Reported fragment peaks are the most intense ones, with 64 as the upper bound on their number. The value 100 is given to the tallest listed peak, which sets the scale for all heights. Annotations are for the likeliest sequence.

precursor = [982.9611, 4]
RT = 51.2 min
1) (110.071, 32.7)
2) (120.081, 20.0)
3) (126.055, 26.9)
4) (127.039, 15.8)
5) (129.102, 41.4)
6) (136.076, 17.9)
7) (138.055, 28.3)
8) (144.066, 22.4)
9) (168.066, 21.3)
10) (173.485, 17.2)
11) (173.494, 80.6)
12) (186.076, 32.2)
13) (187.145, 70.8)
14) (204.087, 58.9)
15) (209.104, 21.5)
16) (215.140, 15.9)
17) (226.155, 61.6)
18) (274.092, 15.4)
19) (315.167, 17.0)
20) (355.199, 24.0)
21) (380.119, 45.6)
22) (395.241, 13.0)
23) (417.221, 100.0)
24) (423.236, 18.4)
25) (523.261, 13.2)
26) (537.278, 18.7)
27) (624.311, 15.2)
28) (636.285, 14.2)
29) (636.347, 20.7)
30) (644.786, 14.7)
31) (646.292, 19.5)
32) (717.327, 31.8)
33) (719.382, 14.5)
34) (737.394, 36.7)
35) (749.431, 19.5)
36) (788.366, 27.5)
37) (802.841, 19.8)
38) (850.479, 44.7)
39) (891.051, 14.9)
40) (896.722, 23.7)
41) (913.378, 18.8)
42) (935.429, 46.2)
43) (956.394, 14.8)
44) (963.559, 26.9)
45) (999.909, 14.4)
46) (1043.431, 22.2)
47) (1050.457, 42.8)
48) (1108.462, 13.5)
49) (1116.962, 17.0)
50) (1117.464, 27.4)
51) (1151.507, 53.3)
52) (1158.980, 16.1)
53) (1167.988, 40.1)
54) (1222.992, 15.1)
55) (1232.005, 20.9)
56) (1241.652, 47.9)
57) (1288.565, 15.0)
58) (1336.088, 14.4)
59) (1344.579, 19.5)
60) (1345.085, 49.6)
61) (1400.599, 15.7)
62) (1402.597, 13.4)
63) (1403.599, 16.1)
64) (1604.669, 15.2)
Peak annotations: 417.221 y4, 646.292 y6, 717.327 y7, 788.366 y8, 935.429 y9, 1050.457 y10, 1151.507 y11, 1288.565 y12, 644.786 y12^2+, 1403.599 y13, 1604.669 y16, 802.841 y16^2+, 956.394 y19^2+, 999.909 y20^2+, 1043.431 y21^2+, 1116.962 y22^2+, 1232.005 y24^2+, 1344.579 y26^2+, 896.722 y26^3+, 215.140 b2, 423.236 b4, 537.278 b5, 624.311 b6, 737.394 b7, 850.479 b8, 963.559 b9, 1241.652 b11, 1108.462 y22-NH3^2+, 1158.980 y23-NH3^2+, 1222.992 y24-H2O^2+, 719.382 b7-H2O, 187.145 a2, 395.241 a4, 209.104 internal AH, 226.155 internal PK, 315.167 internal NSL, 355.199 internal PKE, 110.071 immonium H, 120.081 immonium F, 136.076 immonium Y, 1117.464 y22^2+ iso1, 1345.085 y26^2+ iso1
Rank 1: TIAHNSLLIYDPKETFSSSGYGGSDHTDFAANDGGQR - confident
Formula: C169H250N48O61 | Error: +5.5 ppm | Precursor neutral mass: 3927.815 Da

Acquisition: The protease used was trypsin. Spectra from Orbitrap Fusion, fragmentation method HCD.